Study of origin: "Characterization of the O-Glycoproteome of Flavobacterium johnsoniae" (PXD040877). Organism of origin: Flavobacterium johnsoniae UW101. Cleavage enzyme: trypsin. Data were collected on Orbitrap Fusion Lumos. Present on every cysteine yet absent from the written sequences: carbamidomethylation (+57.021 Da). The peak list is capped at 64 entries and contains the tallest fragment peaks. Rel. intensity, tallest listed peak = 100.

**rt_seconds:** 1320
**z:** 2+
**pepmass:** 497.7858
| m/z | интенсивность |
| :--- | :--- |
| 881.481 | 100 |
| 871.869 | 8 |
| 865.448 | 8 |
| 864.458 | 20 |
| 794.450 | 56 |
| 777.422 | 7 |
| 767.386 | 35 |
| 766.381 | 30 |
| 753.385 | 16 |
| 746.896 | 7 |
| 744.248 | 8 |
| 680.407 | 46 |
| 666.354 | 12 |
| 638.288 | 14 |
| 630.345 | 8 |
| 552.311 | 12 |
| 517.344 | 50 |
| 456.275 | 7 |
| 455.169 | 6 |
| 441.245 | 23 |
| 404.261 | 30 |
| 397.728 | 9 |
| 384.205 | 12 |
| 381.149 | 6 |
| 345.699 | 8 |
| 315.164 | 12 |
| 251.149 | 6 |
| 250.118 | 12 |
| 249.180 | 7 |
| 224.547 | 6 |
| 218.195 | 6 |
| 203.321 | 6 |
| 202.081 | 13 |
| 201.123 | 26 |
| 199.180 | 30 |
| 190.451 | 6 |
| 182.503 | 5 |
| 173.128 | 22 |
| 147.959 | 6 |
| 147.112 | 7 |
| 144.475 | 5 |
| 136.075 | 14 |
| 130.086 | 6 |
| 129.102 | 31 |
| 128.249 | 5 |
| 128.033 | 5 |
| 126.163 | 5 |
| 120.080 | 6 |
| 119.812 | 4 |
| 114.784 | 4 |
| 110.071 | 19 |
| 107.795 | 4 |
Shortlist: {"ISNYITRK": "99%"}
Chemical formula: C44H75N13O13
Monoisotopic mass: 993.5607 Da
Explained intensity: 58%
Bond coverage: 6 of 7
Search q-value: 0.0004
From protein: Heat shock protein Hsp90 (Fjoh_0260, A5FND0)
Stretches of unproven order: T6-R7
Peaks accounted for: {"129.102": "y1-H2O", "130.086": "y1-NH3", "136.075": "Y immonium", "147.112": "y1", "173.128": "a2", "201.123": "b2", "202.081": "int SN", "315.164": "b3", "397.728": "y6²⁺", "404.261": "y3", "441.245": "y7²⁺", "517.344": "y4", "680.407": "y5", "777.422": "y6-NH3", "794.450": "y6", "864.458": "y7-NH3", "881.481": "y7"}